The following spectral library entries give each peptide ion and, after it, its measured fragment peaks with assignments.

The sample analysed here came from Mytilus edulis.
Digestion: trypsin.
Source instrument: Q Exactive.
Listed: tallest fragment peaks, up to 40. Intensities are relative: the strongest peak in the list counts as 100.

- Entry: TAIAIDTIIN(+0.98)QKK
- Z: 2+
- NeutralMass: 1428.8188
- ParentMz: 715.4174
| m/z | RelativeIntensity | assignment |
| :--- | :--- | :--- |
| 101.071 | 21 | imm. Q |
| 110.071 | 25 |  |
| 120.080 | 35 |  |
| 129.102 | 100 | y1-H2O |
| 130.086 | 27 | y1-NH3 |
| 136.075 | 36 |  |
| 144.080 | 21 |  |
| 145.097 | 47 | a2 |
| 147.112 | 35 | y1 |
| 157.133 | 36 | int AI-CO |
| 159.112 | 61 |  |
| 173.092 | 81 | b2 |
| 175.118 | 28 |  |
| 185.128 | 26 | int AI |
| 199.180 | 24 | int II-CO |
| 227.174 | 28 | int II |
| 229.116 | 18 | int ID |
| 241.153 | 23 |  |
| 244.092 | 25 | int N(+0.98)Q |
| 275.207 | 29 | y2 |
| 286.175 | 71 | b3 |
| 307.142 | 24 |  |
| 330.165 | 20 | int IDT |
| 357.212 | 52 | b4 |
| 385.253 | 22 | y3-H2O |
| 386.239 | 21 | y3-NH3 |
| 403.265 | 67 | y3 |
| 487.335 | 22 |  |
| 518.292 | 71 | y4 |
| 605.305 | 37 |  |
| 631.368 | 45 |  |
| 718.392 | 28 |  |
| 789.429 | 32 |  |
| 845.501 | 34 | y7 |
| 960.532 | 79 | y8 |
| 974.504 | 71 |  |
| 1073.624 | 40 | y9 |
| 1074.609 | 24 |  |
| 1144.647 | 60 | y10 |
| 1244.623 | 28 |  |
$$$$
Est. probability: 99%

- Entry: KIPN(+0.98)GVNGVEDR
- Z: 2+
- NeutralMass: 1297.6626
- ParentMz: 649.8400
| m/z | RelativeIntensity | assignment |
| :--- | :--- | :--- |
| 92.112 | 3 |  |
| 101.107 | 3 | a1 |
| 102.055 | 7 | imm. E |
| 110.071 | 7 |  |
| 120.081 | 8 |  |
| 129.102 | 100 |  |
| 130.086 | 10 |  |
| 136.075 | 31 |  |
| 147.112 | 13 |  |
| 155.081 | 7 |  |
| 159.112 | 4 |  |
| 175.118 | 15 | y1 |
| 185.092 | 6 |  |
| 197.164 | 7 |  |
| 213.087 | 7 |  |
| 226.118 | 14 |  |
| 231.097 | 4 |  |
| 240.133 | 3 |  |
| 242.186 | 7 | b2 |
| 244.163 | 5 |  |
| 249.160 | 13 |  |
| 258.145 | 6 |  |
| 275.170 | 6 |  |
| 278.153 | 8 |  |
| 311.206 | 8 |  |
| 339.200 | 3 |  |
| 394.693 | 9 | y7++ |
| 514.216 | 3 |  |
| 529.247 | 22 | y10++ |
| 575.271 | 7 | y5 |
| 675.301 | 3 |  |
| 689.319 | 10 | y6 |
| 788.379 | 18 | y7 |
| 832.382 | 15 |  |
| 845.409 | 24 | y8 |
| 960.444 | 17 | y9 |
| 961.433 | 4 |  |
| 1057.487 | 50 | y10 |
| 1071.480 | 6 |  |
| 1170.554 | 6 | y11 |
$$$$
Est. probability: 99%